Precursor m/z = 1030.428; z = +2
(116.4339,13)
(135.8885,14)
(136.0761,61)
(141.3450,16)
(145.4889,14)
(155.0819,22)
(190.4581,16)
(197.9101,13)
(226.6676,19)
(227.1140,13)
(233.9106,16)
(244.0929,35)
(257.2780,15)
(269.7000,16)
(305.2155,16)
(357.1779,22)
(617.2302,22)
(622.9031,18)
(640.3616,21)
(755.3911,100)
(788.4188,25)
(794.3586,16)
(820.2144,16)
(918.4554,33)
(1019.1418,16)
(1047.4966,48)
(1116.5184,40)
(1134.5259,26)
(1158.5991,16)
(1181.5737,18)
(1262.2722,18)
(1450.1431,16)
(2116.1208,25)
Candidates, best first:
#1 [+304.2071]-TYADYESVNEC[+45.9877]MEGV [85%]
#2 other [15%]
Chemical formula: C80[13C]7H131N17[15N]2O32S3
Monoisotopic mass: 2058.8545 Da
Bonds covered: 5 of 14
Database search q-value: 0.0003
Protein: Enhancer of rudimentary homolog (ERH, P84090)
Observed mass: 2058.841 Da
Termini: one end was not made by the enzyme
Order not shown by the fragments: T1-A3, V8-V15
Ions assigned:
- 136.0761: imm(Y)
- 244.0929: internal NE
- 305.2155: tag ion
- 640.3616: b3
- 755.3911: b4
- 918.4554: b5
- 1047.4966: b6
- 1116.5184: b7-H2O
- 1134.5259: b7

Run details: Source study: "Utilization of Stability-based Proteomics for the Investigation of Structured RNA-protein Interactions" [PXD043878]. Sample from Homo sapiens. The sample: strain: LNCaP; material: nuclear lysate. The peptides result from digestion with trypsin. Spectra were acquired by HCD fragmentation; the instrument was Orbitrap Exploris 480.